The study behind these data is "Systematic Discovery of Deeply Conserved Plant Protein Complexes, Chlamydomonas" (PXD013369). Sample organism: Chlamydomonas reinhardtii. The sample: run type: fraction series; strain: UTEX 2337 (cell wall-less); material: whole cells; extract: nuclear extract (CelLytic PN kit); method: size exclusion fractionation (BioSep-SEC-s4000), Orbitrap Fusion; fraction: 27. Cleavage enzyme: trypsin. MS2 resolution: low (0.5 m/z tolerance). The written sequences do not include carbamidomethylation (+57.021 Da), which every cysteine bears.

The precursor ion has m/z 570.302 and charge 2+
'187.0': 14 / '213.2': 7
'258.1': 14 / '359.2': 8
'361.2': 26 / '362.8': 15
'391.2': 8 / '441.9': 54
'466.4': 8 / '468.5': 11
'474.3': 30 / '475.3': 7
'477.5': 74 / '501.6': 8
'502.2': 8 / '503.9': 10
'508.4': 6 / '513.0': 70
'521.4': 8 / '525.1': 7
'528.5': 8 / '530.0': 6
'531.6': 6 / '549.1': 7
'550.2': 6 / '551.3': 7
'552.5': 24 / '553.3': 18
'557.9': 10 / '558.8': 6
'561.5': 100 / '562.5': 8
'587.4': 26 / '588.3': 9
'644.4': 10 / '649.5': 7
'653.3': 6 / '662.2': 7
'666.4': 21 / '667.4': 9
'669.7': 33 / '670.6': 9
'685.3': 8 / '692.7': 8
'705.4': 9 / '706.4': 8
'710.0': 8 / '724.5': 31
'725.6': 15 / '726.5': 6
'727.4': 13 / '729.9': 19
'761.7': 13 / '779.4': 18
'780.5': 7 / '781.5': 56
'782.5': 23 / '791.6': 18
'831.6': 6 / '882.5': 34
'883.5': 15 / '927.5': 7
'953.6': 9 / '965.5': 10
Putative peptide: DAATGHLLWR (confidence 0.99)
Mods: none
Matched intensity: 68%
Backbone bonds with an ion: 9 of 9
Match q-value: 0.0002
Marked peaks: {"561.5": "precursor-H2O++", "477.5": "y8++", "513.0": "y9++", "781.5": "y6", "441.9": "y7++", "882.5": "y7", "724.5": "y5", "474.3": "y3", "587.4": "y4", "361.2": "y2", "782.5": "y6 isotope", "666.4": "b7", "553.3": "b6", "779.4": "b8", "883.5": "y7 isotope", "362.8": "y5++", "725.6": "y5 isotope", "258.1": "b3", "187.0": "b2", "468.5": "y8-H2O++", "965.5": "b9", "588.3": "y4 isotope", "667.4": "b7 isotope", "953.6": "y8", "391.2": "y6++", "359.2": "b4", "475.3": "y3 isotope", "780.5": "b8 isotope"}